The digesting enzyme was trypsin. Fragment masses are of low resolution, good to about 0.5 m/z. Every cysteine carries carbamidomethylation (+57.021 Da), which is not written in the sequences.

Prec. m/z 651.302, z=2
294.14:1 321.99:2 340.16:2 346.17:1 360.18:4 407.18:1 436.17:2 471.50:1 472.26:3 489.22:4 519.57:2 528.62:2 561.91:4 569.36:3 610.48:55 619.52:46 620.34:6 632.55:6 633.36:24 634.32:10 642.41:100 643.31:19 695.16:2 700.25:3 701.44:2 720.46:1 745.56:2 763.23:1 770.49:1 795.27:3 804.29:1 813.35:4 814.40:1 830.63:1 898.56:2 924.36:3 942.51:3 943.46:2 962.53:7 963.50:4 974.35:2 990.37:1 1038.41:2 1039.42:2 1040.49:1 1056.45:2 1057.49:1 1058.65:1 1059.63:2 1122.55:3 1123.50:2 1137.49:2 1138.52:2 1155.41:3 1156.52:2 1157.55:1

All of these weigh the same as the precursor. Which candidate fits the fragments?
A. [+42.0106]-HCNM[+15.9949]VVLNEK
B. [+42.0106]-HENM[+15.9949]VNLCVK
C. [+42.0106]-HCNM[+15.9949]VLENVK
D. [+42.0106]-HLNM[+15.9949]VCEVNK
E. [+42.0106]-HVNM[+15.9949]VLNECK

C; [+42.0106]-HCNM[+15.9949]VLENVK. b and y ions matched in the spectrum: 7 for A, 7 for B, 15 for C, 9 for D and 4 for E.

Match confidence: good
Assigned peaks: 642.41 [precursor-H2O++]; 962.53 [y8+]; 963.50 [y8+ iso1]; 360.18 [y3+]; 561.91 [y9++]; 489.22 [y4+]; 813.35 [b6+]; 795.27 [b6-H2O+]; 472.26 [y4-NH3+]; 924.36 [b7-H2O+]; 1155.41 [b9+]; 942.51 [b7+]; 700.25 [b5+]; 1122.55 [y9+]; 1056.45 [b8+]; 1038.41 [b8-H2O+]; 1123.50 [y9+ iso1]; 943.46 [b7+ iso1]; 1156.52 [b9+ iso1]; 1057.49 [b8+ iso1]; 814.40 [b6+ iso1]